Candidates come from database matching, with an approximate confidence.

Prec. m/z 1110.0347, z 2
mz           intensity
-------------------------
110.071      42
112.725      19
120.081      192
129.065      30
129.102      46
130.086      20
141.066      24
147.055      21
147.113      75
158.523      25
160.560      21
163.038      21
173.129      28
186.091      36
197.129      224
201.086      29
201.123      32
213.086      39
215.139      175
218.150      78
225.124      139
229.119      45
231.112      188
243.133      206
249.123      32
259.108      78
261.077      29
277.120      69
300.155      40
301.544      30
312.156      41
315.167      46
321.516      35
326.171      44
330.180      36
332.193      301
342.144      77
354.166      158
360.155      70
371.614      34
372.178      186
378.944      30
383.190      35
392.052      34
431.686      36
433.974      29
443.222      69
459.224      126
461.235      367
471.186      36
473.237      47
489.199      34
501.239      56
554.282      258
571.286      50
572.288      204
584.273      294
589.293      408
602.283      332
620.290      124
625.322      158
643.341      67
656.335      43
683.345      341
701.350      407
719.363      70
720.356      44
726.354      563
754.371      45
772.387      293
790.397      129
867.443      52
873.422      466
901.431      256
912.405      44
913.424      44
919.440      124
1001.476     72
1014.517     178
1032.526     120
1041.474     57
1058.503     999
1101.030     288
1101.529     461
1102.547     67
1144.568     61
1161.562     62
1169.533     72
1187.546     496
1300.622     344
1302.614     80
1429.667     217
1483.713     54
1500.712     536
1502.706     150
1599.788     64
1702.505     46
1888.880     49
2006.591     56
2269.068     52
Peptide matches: {"ELEFTVAQ(deam)LEGQFHQENAK": "99%"}
Modifications: deamidation on Q8
Precursor error: +0.3 ppm
Matched intensity: 73%
Cleavages seen: 16 of 18
Protein: KN motif and ankyrin repeat domain-containing protein 4 (KANK4, Q5T7N3)
Protein's organism: Homo sapiens
Peak labels: {"147.113": "y1 +K", "218.150": "y2 +A", "332.193": "y3 +N", "461.235": "y4 +E", "589.293": "y5 +Q", "726.354": "y6 +H", "873.422": "y7 +F", "1001.476": "y8 +Q", "1058.503": "y9 +G", "1187.546": "y10 +E", "1300.622": "y11 +L", "1429.667": "y12 +Q(deam)", "1500.712": "y13 +A", "1599.788": "y14 +V", "243.133": "b2 +EL", "372.178": "b3 +E", "620.290": "b5 +FT", "719.363": "b6 +V", "790.397": "b7 +A", "919.440": "b8 +Q(deam)", "1032.526": "b9 +L", "1161.562": "b10 +E", "129.102": "y1-18", "130.086": "y1-17", "201.123": "y2-17", "315.167": "y3-17", "443.222": "y4-18", "571.286": "y5-18", "1041.474": "y9-17", "1169.533": "y10-18", "225.124": "b2-18", "354.166": "b3-18", "501.239": "b4-18", "602.283": "b5-18", "701.350": "b6-18", "772.387": "b7-18", "901.431": "b8-18", "1014.517": "b9-18", "215.139": "a2", "1101.030": "parent-18(2+)", "1101.529": "parent-17(2+)", "201.086": "AQ(deam) internal", "231.112": "FT-18 internal", "249.123": "FT internal", "259.108": "EF-18 internal", "277.120": "EF internal", "300.155": "VAQ(deam) internal", "110.071": "imm. H", "120.081": "imm. F"}

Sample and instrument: Species sampled: Homo sapiens. Proteins were proteolysed with trypsin. Acquired with HCD fragmentation.